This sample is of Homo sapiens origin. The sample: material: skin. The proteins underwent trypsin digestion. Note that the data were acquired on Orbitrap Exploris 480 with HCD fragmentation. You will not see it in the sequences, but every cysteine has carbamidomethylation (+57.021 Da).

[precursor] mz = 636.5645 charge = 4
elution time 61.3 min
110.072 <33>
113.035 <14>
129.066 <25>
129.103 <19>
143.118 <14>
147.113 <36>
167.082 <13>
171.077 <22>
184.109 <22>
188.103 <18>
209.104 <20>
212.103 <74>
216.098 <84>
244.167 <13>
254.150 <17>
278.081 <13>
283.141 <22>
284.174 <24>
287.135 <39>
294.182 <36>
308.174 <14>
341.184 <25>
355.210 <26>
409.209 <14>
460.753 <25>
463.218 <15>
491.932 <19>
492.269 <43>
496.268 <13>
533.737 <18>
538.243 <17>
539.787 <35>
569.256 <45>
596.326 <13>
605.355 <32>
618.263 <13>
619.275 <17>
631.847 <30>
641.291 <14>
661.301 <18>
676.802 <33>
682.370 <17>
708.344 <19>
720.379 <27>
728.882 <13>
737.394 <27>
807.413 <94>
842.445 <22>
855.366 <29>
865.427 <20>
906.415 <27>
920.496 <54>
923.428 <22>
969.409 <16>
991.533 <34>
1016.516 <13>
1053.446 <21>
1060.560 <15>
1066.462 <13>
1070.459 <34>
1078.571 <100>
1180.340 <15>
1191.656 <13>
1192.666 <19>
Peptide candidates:
1. TNAVAHVDDM[Oxidation]PNALSALSDLHAHK	99%
Modifications: oxidation on M10
Cleavages seen: 16 of 23
Organism: Homo sapiens
Precursor neutral mass: 2542.229 Da
Peptide ends: one end was not made by the enzyme
Residues the ladder does not order: T1-N2, V4-D9, P11-N12
Peaks accounted for:
m/z 147.113: y1
m/z 284.174: y2
m/z 355.210: y3
m/z 492.269: y4
m/z 605.355: y5
m/z 720.379: y6
m/z 807.413: y7
m/z 920.496: y8
m/z 460.753: y8^2+
m/z 991.533: y9
m/z 496.268: y9^2+
m/z 1078.571: y10
m/z 539.787: y10^2+
m/z 1191.656: y11
m/z 596.326: y11^2+
m/z 631.847: y12^2+
m/z 737.394: y14^2+
m/z 491.932: y14^3+
m/z 216.098: b2
m/z 287.135: b3
m/z 923.428: b9
m/z 1070.459: b10
m/z 676.802: b13^2+
m/z 129.103: y1-18
m/z 1060.560: y10-18
m/z 728.882: y14-17^2+
m/z 1053.446: b10-17
m/z 188.103: a2
m/z 184.109: internal PN-28
m/z 209.104: internal AH
m/z 212.103: internal PN
m/z 283.141: internal PNA
m/z 308.174: internal VAH
m/z 110.072: immonium H
m/z 1192.666: y11 isotope